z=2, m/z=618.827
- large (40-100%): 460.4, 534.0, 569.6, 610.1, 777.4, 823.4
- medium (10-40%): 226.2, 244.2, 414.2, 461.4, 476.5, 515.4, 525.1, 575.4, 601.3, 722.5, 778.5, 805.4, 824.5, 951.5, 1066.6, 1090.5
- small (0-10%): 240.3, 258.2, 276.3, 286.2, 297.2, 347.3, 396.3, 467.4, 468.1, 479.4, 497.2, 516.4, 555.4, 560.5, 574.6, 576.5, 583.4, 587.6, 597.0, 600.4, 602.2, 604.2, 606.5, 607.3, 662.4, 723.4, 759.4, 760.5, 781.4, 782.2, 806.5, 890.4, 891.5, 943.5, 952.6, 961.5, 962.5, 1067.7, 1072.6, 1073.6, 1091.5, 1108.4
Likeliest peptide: VADKTFDLAEK
ID confidence: 99%
Could also be: none in contention
Mods: none; Elemental formula: C55H89N13O19; Theoretical neutral mass: 1235.6398 Da; Bond coverage: 10 of 10; Neutral mass: 1235.639 Da; Order not shown by the fragments: none
Peak annotations: [(276.3, "y2"), (286.2, "b3"), (347.3, "y3"), (396.3, "b4-18"), (414.2, "b4"), (460.4, "y4"), (461.4, "y4+i"), (476.5, "y8^2"), (497.2, "b5-18"), (515.4, "b5"), (516.4, "b5+i"), (534.0, "y9^2"), (569.6, "y10^2"), (575.4, "y5"), (576.5, "y5+i"), (610.1, "precursor-18^2"), (662.4, "b6"), (722.5, "y6"), (723.4, "y6+i"), (759.4, "b7-18"), (760.5, "b7-18+i"), (777.4, "b7"), (778.5, "b7+i"), (805.4, "y7-18"), (806.5, "y7-18+i"), (823.4, "y7"), (824.5, "y7+i"), (890.4, "b8"), (891.5, "b8+i"), (943.5, "b9-18"), (951.5, "y8"), (952.6, "y8+i"), (961.5, "b9"), (962.5, "b9+i"), (1066.6, "y9"), (1067.7, "y9+i"), (1072.6, "b10-18"), (1090.5, "b10"), (1091.5, "b10+i")]

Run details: The sample comes from Bacteroides thetaiotaomicron. Conditions of this sample: strain: 3731. Peptides were generated by digestion with trypsin. Fragment spectra were generated by CID and measured on LTQ Orbitrap Classic. Fragment masses are of low resolution, good to about 0.5 m/z.